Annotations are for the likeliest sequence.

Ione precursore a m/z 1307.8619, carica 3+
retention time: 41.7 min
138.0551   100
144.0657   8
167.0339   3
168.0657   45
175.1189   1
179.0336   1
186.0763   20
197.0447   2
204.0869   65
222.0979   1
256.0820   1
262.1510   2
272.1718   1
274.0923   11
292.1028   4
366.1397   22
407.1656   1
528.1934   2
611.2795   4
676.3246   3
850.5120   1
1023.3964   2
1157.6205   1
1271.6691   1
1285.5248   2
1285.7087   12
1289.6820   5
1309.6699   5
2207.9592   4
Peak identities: no ion series assigned
Likeliest peptide: no reliable match

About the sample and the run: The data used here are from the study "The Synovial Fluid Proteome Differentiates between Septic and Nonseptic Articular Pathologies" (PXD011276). Species: Equus caballus. Sample details: material: synovial fluid; health: osteochondrosis; extract: ProteoMiner low-abundance protein enrichment, on-bead tryptic digest. Protease: trypsin. Recorded on Q Exactive.